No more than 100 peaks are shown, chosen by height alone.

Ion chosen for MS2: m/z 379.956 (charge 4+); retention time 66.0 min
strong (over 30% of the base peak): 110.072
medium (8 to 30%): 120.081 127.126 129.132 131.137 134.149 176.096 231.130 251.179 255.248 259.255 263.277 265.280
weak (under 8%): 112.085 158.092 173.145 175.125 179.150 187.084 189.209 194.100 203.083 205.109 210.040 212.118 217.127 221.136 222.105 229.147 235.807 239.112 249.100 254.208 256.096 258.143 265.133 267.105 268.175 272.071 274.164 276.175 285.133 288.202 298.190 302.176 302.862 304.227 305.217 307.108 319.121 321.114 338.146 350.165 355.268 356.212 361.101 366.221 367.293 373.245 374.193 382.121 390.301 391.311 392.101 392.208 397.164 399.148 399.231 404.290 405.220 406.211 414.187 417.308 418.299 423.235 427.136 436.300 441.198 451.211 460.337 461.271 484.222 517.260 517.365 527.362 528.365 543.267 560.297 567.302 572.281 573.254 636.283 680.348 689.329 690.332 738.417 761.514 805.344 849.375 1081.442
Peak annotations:
110.072,immonium H
120.081,immonium F
134.149,tag reporter
129.132,tag reporter
131.137,tag reporter
127.126,tag reporter
158.092,y1-NH3
418.299,b1
305.217,intact tag
560.297,y4
423.235,y3
390.301,a1
212.118,y3++
285.133,int HF
543.267,y4-NH3
849.375,y6
405.220,y3-H2O
527.362,a2
427.136,int C(+57.02)EH
528.365,a2 M+1
689.329,y5
406.211,y3-NH3
690.332,y5 M+1
Best hit: (+304.21)-LHIC(+57.02)EHFTR
Estimated confidence: 90%
PTMs: a TMTpro tag on the N-terminus and carbamidomethylation on C4
Elemental formula: C61[13C]7H106N18[15N]2O17S
Calculated monoisotopic mass: 1515.7941 Da
Cleavages seen: 5 of 8
Protein: Zinc finger CCCH type, antiviral 1 (Zc3hav1, G3HH79)
Protein's organism: Cricetulus griseus
Order not shown by the fragments: H2-I3, F7-R9

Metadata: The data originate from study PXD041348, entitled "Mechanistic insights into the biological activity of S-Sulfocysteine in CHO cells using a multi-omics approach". The specimen is from Cricetulus griseus. Recorded for this sample: run type: fraction series; strain: CHO-K1 GS; material: cells; extract: tryptic peptides, high pH reversed-phase fraction; fraction: fraction 3. Proteolytic enzyme: trypsin. Instrument | timsTOF Pro.